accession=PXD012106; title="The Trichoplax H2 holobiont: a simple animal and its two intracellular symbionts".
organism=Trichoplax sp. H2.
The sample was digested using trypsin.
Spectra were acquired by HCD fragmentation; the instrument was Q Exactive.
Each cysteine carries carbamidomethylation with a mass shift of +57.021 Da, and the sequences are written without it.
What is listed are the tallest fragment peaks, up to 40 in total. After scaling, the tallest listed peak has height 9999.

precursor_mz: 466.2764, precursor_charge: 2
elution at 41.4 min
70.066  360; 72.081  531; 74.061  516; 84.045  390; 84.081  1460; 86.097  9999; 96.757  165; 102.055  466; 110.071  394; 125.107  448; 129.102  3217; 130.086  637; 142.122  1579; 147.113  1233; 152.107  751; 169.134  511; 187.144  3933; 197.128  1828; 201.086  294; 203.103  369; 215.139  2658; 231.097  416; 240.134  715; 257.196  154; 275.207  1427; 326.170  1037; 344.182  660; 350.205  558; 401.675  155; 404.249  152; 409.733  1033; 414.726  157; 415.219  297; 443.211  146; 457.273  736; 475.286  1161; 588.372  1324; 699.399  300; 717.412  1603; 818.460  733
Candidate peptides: {"LTEIAEKK": 0.99}
PTMs: none
Calculated monoisotopic mass: 930.5386 Da
Error: -0.4 ppm
Explained intensity: 87%
Bonds covered: 7 of 7
Precursor neutral mass: 930.538 Da
Residues whose order the peaks leave open: none
Fragment annotation: immonium L/I at 86.097, a(2) at 187.144, y(1)-H2O at 129.102, b(2) at 215.139, b(2)-H2O at 197.128, y(6) at 717.412, immonium K-NH3 at 84.081, y(2) at 275.207, y(5) at 588.372, y(1) at 147.113, y(4) at 475.286, b(3)-H2O at 326.170, y(7)²⁺ at 409.733, y(4)-H2O at 457.273, y(7) at 818.460, b(3) at 344.182, y(1)-NH3 at 130.086, y(6)-H2O²⁺ at 350.205, immonium T at 74.061, immonium E at 102.055, int. TE at 231.097, immonium E-H2O at 84.045, int. TE-CO at 203.103, y(6)-H2O at 699.399, int. TEIA at 415.219, int. AE at 201.086, y(2)-H2O at 257.196, y(3) at 404.249, int. EIAE at 443.211